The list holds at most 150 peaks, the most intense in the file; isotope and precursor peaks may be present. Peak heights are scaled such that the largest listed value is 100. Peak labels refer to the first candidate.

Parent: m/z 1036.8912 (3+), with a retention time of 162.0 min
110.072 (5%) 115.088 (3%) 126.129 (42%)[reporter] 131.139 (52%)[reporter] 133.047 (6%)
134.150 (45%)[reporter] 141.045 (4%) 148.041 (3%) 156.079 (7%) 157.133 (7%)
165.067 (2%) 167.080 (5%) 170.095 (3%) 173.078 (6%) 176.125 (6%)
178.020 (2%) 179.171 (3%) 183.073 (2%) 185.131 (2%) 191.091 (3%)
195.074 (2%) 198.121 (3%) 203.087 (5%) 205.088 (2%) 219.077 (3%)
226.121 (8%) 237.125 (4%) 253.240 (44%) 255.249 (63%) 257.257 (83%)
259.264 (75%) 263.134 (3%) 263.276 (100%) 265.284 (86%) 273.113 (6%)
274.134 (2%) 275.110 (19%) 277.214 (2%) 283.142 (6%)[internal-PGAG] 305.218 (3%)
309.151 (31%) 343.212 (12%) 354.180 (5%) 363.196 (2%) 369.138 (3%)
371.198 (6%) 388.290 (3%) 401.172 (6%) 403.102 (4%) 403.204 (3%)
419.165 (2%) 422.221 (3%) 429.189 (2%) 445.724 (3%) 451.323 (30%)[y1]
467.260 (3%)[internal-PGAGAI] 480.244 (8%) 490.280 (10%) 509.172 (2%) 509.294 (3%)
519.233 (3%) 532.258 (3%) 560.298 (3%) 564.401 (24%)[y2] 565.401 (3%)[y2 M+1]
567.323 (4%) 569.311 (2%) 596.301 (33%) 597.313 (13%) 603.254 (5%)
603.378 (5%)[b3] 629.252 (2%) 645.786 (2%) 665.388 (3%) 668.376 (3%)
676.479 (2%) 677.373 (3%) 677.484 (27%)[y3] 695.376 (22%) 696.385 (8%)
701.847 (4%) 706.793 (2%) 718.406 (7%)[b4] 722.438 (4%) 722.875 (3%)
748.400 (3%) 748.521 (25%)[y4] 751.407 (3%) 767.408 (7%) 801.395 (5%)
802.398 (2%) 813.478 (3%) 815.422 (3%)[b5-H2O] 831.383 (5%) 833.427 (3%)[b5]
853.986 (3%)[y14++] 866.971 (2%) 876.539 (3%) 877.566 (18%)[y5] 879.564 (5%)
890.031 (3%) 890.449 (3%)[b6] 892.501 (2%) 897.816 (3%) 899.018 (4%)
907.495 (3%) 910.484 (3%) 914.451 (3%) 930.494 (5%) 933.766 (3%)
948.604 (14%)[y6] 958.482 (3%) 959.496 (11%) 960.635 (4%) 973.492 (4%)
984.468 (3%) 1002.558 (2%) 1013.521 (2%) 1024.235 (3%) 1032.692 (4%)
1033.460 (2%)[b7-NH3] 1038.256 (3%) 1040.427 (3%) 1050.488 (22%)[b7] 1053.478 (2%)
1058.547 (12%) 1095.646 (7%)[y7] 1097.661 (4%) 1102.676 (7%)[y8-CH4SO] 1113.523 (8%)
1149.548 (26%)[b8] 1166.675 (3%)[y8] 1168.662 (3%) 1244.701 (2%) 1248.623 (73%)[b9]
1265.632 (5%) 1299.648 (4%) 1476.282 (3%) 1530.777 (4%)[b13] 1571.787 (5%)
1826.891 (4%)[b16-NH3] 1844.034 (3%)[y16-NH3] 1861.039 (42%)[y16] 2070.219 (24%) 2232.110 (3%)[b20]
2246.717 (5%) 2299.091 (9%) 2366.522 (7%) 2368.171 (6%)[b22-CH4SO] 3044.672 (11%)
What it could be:
1. [TMTpro]-NAIDDGC[Carbamidomethyl]VVPGAGAIEVAM[Oxidation]AEALIK[TMTpro]: 99%
Modified residues: a TMTpro tag on the N-terminus, carbamidomethylation on C7, oxidation on M19 and a TMTpro tag on K25 | Monoisotopic mass: 3107.6492 Da | Intensity explained: 33% | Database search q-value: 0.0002 | Protein: T-complex protein 1 subunit zeta (Cct6a, G3I2M1) | Taxon: Cricetulus griseus | Precursor neutral mass: 3107.652 Da | Order not fixed by the main ion series: N1-I3, P10-G11, A12-G13, A14-V17

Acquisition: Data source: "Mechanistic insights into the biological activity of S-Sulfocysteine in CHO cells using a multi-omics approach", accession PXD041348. Biological source: Cricetulus griseus. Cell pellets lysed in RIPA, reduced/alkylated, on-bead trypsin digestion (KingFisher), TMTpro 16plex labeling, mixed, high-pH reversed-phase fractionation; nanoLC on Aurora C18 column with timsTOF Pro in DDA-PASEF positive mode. The sample: run type: fraction series; strain: CHO-K1 GS; material: cells; extract: tryptic peptides, high pH reversed-phase fraction; fraction: fraction 3. Protease: trypsin. These spectra were measured on timsTOF Pro.